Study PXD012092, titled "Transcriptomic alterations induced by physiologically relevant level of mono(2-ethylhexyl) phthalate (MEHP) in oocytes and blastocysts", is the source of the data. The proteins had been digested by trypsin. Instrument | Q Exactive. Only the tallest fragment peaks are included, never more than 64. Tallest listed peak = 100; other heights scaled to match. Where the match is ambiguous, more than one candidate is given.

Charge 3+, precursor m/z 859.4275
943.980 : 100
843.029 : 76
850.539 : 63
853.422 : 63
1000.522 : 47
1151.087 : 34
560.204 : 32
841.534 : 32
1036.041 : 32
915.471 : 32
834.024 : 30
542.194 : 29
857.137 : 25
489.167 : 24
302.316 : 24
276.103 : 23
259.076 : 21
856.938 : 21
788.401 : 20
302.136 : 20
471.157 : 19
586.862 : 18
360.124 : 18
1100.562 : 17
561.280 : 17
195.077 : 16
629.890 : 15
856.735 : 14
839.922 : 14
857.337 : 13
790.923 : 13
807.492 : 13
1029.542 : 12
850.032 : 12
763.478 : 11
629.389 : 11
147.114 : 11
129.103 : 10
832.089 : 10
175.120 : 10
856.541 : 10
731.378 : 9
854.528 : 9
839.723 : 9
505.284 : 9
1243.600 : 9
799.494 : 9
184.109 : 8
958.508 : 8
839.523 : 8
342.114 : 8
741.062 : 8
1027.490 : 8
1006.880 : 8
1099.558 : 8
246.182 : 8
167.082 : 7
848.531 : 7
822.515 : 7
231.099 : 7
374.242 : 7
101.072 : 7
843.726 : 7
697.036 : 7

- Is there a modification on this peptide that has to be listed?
  Yes, namely oxidation on M2.

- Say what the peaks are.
  y(1) 147.114
y(2) 246.182
y(3) 374.242
y(4) 505.284
y(6) 731.378
y(7) 788.401
y(9) 958.508
y(10) 1029.542
y(17)++ 915.471
y(18)++ 943.980
y(19)++ 1000.522
y(20)++ 1036.041
y(21)++ 1100.562
y(22)++ 1151.087
b(2) 276.103
y(1)-H2O 129.103
b(2)-NH3 259.076
b(3)-NH3 360.124
b(4)-NH3 489.167
b(5)-NH3 560.204
b(20)-H2O++ 1027.490
a(1) 101.072
parent-H2O+++ 853.422
TE internal 231.099
TEA internal 302.136

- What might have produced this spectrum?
  QM[+15.9949]TEALGPSTIRDMAVAGPEMQVK - 99%

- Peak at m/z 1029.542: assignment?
  Identity of m/z 1029.542: y(10) - the last 10 residues (AVAGPEMQVK), charge 1+.

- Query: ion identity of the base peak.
  m/z: 943.980 | Ion: y(18)++ | Description: the last 18 residues (GPSTIRDMAVAGPEMQVK), charge 2+

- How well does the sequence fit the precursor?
  Theoretical m/z 859.4221; mass error +6.3 ppm.